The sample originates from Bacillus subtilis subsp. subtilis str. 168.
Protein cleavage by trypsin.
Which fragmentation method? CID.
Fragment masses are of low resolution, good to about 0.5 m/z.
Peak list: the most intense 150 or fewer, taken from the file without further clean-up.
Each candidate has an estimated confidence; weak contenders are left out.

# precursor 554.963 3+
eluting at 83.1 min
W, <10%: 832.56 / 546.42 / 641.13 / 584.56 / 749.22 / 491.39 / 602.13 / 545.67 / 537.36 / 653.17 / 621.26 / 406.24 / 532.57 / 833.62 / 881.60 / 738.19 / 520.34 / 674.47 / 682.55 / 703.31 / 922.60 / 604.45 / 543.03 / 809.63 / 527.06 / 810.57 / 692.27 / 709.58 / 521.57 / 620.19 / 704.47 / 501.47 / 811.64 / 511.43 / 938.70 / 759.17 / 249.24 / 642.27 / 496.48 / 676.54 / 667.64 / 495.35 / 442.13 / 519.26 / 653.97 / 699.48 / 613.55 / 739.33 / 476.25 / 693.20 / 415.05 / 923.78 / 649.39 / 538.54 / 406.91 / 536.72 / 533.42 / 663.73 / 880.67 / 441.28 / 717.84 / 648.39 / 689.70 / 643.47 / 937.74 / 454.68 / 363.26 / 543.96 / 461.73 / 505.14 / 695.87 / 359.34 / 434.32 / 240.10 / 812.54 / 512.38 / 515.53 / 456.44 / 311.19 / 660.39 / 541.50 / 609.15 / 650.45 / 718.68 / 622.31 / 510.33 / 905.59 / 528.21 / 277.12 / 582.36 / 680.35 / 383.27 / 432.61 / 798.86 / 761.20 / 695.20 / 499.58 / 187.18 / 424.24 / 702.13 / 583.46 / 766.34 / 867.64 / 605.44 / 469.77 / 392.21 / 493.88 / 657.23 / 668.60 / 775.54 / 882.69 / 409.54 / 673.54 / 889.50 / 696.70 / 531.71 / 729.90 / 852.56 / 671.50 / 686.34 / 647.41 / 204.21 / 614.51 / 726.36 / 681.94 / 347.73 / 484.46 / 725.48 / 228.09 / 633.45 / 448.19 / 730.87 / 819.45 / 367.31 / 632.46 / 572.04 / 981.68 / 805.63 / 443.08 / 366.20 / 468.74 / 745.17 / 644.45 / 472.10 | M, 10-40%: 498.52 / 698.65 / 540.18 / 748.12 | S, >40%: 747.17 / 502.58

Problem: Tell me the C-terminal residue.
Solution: Lysine (K)

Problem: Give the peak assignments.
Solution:
- 545.67: y5
- 674.47: y6 +E
- 491.39: y9^2+ +GIH
- 584.56: y11^2+ +GE
- 641.13: y12^2+ +I
- 698.65: y13^2+ +D
- 747.17: y14^2+ +P
- 498.52: y14^3+
- 496.48: b4
- 682.55: b6 +GE
- 653.17: b12^2+
- 709.58: b13^2+ +I
- 759.17: b14^2+ +V

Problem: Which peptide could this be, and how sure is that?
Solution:
* [Carbamidomethyl]-LPDIGEGIHEGEIVK 90%

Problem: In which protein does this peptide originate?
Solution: Dihydrolipoyllysine-residue acetyltransferase component of pyruvate dehydrogenase complex (pdhC, P21883), residues 7 to 21.

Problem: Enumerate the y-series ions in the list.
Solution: y5, y6, y9, y11, y12, y13 and y14.

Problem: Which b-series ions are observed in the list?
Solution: b4, b6, b12, b13 and b14.

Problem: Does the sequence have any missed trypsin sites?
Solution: Zero missed sites.